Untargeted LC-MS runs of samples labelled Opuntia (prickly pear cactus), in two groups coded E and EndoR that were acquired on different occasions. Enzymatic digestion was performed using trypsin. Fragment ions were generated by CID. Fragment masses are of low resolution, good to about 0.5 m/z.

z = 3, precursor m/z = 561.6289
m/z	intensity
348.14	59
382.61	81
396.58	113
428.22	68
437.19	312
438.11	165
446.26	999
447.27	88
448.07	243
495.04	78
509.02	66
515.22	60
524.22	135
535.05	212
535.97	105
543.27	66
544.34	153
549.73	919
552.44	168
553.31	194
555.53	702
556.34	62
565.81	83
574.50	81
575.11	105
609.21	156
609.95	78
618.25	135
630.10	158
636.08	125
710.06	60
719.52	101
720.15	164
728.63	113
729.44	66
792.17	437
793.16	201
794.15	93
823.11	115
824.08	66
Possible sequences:
1. LLDSHLLPSATSGESR, probability 0.90
Mass error: +0.8 ppm; Intensity explained: 56%; Cleavages seen: 5 of 15; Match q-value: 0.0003; Residues whose order the peaks leave open: D3-L7, P8-A10, G13-R16
Fragment matches:
396.58: b7(2+)
437.19: y9-18(2+)
446.26: y9(2+)
448.07: y4
515.22: b10-18(2+)
524.22: b10(2+)
535.05: y5
555.53: precursor-18(3+)
565.81: b11-18(2+)
575.11: b11(2+)
609.21: b12-18(2+)
618.25: b12(2+)
636.08: y6
728.63: y14(2+)
792.17: b7
793.16: b7 iso1